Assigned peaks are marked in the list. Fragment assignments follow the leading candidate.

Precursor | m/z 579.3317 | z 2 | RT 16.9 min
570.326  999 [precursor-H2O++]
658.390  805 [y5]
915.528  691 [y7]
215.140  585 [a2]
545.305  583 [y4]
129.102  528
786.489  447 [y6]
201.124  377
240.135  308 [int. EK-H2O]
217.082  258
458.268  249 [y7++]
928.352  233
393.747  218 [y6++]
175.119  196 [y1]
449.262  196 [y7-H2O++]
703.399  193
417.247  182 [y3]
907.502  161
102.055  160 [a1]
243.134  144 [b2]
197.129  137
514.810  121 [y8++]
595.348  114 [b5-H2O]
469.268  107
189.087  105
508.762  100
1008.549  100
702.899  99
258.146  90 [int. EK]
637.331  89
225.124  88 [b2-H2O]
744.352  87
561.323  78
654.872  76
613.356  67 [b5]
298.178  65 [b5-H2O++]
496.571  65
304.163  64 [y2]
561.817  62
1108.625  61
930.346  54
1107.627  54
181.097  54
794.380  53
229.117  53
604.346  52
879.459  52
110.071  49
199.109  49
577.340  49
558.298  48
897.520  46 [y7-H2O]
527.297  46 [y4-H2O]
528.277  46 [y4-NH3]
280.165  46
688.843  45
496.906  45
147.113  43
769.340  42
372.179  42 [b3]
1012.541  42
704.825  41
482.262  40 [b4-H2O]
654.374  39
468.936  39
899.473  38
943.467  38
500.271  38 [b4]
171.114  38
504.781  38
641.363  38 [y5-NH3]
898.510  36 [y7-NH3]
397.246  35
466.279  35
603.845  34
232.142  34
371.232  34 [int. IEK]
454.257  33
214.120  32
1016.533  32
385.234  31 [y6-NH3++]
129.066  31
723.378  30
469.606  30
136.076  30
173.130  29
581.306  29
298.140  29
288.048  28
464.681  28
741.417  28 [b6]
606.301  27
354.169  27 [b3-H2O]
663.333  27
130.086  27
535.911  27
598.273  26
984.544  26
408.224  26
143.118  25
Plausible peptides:
1. EIEKIQLER (99%)
PTMs: none | Molecular formula: C50H88N14O17 | Calculated mass: 1156.6452 Da | Mass error: +3.2 ppm | Share of listed intensity explained: 59% | Cleavages seen: 8 of 8 | Protein: Coenzyme F390 synthetase (ftsA-2, Q6M0V8) | Residues: 13-21 | Taxon: Methanococcus maripaludis | Observed mass: 1156.649 Da
Likely also present: SEIPTVVTPTKDYKR (3+, m/z 578.65): b2 at 217.082 | y3 at 466.279 | y4 at 581.306 | y7 at 907.502 | y8 at 1008.549

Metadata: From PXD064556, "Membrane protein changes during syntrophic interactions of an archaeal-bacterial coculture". Organisms in this study: Nitratidesulfovibrio vulgaris str. Hildenborough and Methanococcus maripaludis S2. Sample details: treatment: monoculture; material: whole cells; medium: CCMA medium, anaerobic, 37 °C; time: stationary phase. enzyme=trypsin. Setup: Orbitrap Exploris 480, HCD.